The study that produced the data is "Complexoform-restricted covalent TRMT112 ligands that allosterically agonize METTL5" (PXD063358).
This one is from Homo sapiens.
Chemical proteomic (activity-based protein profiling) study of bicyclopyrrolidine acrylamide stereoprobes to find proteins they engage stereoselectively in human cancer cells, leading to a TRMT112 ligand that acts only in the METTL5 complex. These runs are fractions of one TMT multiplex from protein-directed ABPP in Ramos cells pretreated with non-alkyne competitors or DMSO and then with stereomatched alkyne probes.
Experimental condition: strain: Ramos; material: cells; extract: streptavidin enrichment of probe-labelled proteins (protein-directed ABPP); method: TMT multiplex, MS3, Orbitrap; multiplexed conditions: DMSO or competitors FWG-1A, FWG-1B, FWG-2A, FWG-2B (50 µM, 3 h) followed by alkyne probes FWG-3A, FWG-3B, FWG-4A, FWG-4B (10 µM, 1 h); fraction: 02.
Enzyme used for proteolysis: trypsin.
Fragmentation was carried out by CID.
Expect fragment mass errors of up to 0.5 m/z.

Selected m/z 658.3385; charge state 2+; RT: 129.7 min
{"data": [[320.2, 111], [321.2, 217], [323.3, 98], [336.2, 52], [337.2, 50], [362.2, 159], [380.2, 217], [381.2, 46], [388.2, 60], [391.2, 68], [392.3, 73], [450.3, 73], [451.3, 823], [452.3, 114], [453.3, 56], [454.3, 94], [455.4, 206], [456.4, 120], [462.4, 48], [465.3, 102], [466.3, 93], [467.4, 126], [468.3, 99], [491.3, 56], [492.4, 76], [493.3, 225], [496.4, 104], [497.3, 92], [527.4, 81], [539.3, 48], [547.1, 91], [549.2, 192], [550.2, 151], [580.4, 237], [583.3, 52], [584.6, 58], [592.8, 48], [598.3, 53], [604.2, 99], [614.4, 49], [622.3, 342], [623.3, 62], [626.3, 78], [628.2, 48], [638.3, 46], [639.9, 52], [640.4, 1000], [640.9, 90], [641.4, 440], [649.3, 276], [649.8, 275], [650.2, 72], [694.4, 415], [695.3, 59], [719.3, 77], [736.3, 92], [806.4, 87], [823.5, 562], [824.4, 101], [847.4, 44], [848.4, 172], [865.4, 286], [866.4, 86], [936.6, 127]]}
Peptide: DTYIENEK(tmtpro) (99%)
Elemental formula: C51[13C]7H91N11[15N]2O21; Explained intensity: 49%; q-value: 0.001; Organism: Homo sapiens; Observed mass: 1314.662 Da; Order not fixed by the main ion series: D1-Y3
Fragment matches: 362.2 b3-H2O, 380.2 b3, 381.2 b3 M+1, 451.3 y1, 452.3 y1 M+1, 493.3 b4, 580.4 y2, 604.2 b5-H2O, 622.3 b5, 623.3 b5 M+1, 649.3 precursor-H2O++, 694.4 y3, 695.3 y3 M+1, 719.3 b6-NH3, 736.3 b6, 806.4 y4-NH3, 823.5 y4, 824.4 y4 M+1, 847.4 b7-H2O, 848.4 b7-NH3, 865.4 b7, 866.4 b7 M+1, 936.6 y5